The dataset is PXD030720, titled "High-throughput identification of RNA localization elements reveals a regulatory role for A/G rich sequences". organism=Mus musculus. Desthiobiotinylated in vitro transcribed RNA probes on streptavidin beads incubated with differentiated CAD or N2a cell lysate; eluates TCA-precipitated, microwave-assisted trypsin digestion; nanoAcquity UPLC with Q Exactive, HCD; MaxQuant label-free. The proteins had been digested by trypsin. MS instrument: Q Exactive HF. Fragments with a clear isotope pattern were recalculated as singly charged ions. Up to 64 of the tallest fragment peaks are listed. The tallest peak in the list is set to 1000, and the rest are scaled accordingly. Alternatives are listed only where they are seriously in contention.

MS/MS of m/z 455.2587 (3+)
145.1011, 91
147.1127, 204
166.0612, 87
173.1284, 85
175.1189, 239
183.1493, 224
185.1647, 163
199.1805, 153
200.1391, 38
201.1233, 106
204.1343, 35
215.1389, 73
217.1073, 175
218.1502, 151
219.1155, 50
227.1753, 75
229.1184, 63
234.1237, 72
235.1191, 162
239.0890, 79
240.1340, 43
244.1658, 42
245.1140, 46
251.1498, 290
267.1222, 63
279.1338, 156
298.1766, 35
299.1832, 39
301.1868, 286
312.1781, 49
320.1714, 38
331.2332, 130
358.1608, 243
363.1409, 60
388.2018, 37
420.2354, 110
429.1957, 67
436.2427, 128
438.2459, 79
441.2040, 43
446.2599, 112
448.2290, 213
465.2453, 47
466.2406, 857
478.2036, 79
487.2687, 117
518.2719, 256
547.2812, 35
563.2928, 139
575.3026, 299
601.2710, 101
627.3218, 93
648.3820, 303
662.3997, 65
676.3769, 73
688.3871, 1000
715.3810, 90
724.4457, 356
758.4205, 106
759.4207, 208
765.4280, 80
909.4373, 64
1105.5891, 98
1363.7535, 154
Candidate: LHSQPILEDLAK
Reliability: 0.99
Mods: none | Molecular formula: C61H102N16O19 | Calculated mass: 1362.7507 Da | Mass error: +2.6 ppm | Share of listed intensity explained: 49% | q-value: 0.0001 | Protein's organism: Mus musculus
Ion assignments:
147.11: y1
200.14: y2-H2O
201.12: y2-NH3
218.15: y2
251.15: b2
320.17: b3-H2O
331.23: y3
358.16: int LED
429.20: int EDLA
438.25: a4
446.26: y4
448.23: b4-H2O
466.24: b4
563.29: b5
575.30: y5
648.38: a6
676.38: b6
688.39: y6
1363.75: p